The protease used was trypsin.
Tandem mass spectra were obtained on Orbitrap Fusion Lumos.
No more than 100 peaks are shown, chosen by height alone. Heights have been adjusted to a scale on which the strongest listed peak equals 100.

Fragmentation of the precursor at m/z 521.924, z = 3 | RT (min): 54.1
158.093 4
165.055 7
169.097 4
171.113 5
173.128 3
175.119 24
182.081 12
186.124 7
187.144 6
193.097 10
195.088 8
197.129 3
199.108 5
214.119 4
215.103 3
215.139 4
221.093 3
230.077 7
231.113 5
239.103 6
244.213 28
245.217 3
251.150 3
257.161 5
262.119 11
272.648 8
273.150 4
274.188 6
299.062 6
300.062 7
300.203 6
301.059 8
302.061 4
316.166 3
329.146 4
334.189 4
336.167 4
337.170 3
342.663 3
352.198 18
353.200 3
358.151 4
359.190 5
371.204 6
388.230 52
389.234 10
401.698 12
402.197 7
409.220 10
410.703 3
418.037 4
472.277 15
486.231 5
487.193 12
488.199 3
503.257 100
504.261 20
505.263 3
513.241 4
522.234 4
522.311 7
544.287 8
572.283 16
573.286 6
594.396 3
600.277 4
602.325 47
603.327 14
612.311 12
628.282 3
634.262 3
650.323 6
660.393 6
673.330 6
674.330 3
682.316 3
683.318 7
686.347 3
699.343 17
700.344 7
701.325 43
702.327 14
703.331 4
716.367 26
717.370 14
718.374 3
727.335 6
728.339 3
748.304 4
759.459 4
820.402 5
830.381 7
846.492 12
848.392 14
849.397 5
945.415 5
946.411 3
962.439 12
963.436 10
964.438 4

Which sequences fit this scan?
* TLHGYEFNVDNVR	secure

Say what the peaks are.
158.093  y1-NH3
175.119  y1
186.124  internal NV-CO
187.144  a2
193.097  internal GY-CO
195.088  internal HG
197.129  b2-H2O
214.119  internal NV
215.103  internal VD
215.139  b2
221.093  internal GY
230.077  internal DN
251.150  internal LH
257.161  y2-NH3
262.119  internal FN
274.188  y2
329.146  internal NVD
334.189  b3-H2O
352.198  b3
353.200  b3+i
358.151  internal HGY
371.204  y3-NH3
388.230  y3
389.234  y3+i
409.220  b4
486.231  y4-NH3
487.193  internal HGYE
488.199  internal HGYE+i
503.257  y4
504.261  y4+i
505.263  y4+2i
544.287  a5
572.283  b5
573.286  b5+i
602.325  y5
603.327  y5+i
673.330  a6
674.330  a6+i
683.318  b6-H2O
699.343  y6-NH3
700.344  y6-NH3+i
701.325  b6
702.327  b6+i
703.331  b6+2i
716.367  y6
717.370  y6+i
718.374  y6+2i
820.402  a7
830.381  b7-H2O
848.392  b7
849.397  b7+i
945.415  b8-NH3
946.411  b8-NH3+i
962.439  b8
963.436  b8+i
964.438  b8+2i